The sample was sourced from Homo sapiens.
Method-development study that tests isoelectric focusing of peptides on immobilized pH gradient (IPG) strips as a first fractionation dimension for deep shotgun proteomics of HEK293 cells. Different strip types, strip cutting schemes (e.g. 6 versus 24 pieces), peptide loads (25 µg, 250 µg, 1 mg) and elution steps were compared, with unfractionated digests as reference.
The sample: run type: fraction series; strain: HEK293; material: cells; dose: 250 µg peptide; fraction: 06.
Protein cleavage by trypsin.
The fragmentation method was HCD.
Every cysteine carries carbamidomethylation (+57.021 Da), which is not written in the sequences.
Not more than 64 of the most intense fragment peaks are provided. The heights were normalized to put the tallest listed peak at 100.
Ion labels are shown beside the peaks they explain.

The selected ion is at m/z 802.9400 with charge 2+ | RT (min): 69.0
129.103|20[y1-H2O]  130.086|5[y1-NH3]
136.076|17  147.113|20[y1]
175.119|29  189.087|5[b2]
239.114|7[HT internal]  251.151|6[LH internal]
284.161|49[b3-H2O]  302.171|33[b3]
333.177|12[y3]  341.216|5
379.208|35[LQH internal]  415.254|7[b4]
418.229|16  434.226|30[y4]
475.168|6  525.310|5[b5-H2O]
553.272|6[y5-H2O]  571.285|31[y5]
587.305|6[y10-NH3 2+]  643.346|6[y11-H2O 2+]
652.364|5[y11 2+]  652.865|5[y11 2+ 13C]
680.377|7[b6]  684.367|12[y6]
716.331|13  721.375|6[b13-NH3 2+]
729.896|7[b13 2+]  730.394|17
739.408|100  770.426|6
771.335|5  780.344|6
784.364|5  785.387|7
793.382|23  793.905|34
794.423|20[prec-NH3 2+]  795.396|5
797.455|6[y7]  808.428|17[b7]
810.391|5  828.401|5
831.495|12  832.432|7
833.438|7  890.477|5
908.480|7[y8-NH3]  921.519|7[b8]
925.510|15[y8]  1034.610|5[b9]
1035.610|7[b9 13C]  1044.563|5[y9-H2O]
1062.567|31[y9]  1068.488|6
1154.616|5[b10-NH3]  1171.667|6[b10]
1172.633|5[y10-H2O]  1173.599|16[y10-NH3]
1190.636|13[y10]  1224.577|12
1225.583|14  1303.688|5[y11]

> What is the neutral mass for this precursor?
The calculation (m/z − 1.00728) × 2 returns 1603.865 Da.

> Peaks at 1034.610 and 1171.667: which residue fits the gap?
For a gap of 137.057, the match is histidine (H), with residue mass 137.059.

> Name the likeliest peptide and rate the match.
STLLQHQLLHTGEK
ID confidence: almost certain, 99%
Also possible: none

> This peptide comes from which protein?
Zinc finger protein 689 (ZNF689, Q96CS4), residues 358 to 371.

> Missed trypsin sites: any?
None were missed.

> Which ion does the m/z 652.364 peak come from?
Peak m/z 652.364 -> y11 2+: the last 11 residues (LQHQLLHTGEK), charge 2+.

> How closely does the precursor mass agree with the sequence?
With a calculated m/z of 802.9414, the error comes to -1.7 ppm.